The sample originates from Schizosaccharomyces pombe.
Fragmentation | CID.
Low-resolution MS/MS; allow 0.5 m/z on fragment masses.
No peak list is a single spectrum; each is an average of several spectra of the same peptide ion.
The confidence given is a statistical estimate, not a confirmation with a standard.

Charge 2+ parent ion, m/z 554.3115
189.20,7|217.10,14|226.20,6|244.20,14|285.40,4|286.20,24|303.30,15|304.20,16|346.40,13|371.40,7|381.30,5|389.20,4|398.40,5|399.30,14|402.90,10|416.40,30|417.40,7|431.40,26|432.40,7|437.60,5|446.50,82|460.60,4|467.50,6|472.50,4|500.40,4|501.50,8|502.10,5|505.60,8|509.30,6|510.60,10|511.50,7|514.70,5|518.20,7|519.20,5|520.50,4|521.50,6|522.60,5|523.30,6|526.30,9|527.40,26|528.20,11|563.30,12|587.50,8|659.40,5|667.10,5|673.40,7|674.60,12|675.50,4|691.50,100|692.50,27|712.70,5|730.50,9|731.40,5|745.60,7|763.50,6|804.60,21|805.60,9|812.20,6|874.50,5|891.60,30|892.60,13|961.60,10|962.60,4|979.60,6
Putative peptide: SESLFLQRK
ID confidence: high
Molecular formula: C49H82N14O15 | Calculated monoisotopic mass: 1106.6084 Da | Explained intensity: 61% | Backbone bonds with an ion: 6 of 8 | Order taken from the database: S1-E2, F5-L6
Annotated peaks:
189.20 a2
217.10 b2
286.20 b3-18
303.30 y2
304.20 b3
346.40 y5^2
399.30 b4-18
402.90 y6^2
431.40 y3
432.40 y3+i
446.50 y7^2
527.40 y4-17
659.40 b6-18
691.50 y5
692.50 y5+i
804.60 y6
805.60 y6+i
874.50 y7-17
891.60 y7
892.60 y7+i
961.60 b8
962.60 b8+i